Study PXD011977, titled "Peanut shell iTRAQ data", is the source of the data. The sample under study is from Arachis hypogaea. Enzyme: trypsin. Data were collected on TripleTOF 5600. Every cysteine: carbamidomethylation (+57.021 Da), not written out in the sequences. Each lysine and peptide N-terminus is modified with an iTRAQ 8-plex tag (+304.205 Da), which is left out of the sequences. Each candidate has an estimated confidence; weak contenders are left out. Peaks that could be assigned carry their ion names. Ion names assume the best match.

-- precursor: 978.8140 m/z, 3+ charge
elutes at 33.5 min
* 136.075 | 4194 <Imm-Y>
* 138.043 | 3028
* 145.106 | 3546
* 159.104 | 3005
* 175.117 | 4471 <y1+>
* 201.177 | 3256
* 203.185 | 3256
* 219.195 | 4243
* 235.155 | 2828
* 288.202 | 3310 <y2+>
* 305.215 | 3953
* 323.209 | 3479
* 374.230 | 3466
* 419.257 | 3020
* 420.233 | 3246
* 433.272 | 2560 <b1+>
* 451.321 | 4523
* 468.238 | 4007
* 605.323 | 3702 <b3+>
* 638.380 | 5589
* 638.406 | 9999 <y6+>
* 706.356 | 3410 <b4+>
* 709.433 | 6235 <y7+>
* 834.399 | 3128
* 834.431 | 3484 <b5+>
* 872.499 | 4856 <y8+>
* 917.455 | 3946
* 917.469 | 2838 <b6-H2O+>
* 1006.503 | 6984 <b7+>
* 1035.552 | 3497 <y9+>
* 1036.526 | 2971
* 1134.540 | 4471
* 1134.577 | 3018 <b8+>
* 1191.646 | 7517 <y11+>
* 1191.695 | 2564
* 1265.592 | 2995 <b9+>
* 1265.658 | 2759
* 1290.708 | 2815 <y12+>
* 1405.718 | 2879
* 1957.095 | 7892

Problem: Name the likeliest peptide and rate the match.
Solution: QGDTQTAQMYTDVGVYYAPGPVLR
Confidence: near certain
Lower-ranked matches: none

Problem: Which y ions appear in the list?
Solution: y1, y2, y6, y7, y8, y9, y11 and y12.

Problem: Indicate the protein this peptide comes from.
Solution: Delta(24)-sterol reductase (Ahy_B03g067855, A0A445A7Z2), residues 448 to 471.

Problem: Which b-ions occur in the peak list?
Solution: b1, b3, b4, b5, b7, b8 and b9.

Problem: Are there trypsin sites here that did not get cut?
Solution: The peptide contains none.